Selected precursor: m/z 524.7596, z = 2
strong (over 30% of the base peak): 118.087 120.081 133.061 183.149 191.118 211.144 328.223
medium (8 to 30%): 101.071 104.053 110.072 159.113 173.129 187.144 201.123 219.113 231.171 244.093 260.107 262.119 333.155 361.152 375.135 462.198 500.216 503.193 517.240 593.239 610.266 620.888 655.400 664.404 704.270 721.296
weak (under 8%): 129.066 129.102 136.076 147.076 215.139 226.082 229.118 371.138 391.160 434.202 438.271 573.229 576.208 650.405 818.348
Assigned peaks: 183.149 = int. PI-CO | 191.118 = a2 | 120.081 = F immonium | 118.087 = y1 | 211.144 = int. PI | 328.223 = y3 | 244.093 = int. NE | 721.296 = b6 | 104.053 = M immonium | 462.198 = b4 | 593.239 = b5 | 219.113 = b2 | 101.071 = Q immonium | 375.135 = int. NEM | 704.270 = b6-NH3 | 231.171 = y2 | 333.155 = b3 | 503.193 = int. NEMQ | 260.107 = int. MQ | 262.119 = int. FN | 391.160 = int. FNE | 576.208 = b5-NH3 | 818.348 = b7 | 226.082 = int. NE-H2O | 434.202 = a4 | 438.271 = y4-H2O
Plausible peptides:
1. AFNEMQPIV	almost certain, 99%
Precursor error: -1.2 ppm
Cleavages seen: 7 of 8
Measured neutral mass: 1047.505 Da

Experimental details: Protease used: trypsin. MS instrument: Q Exactive.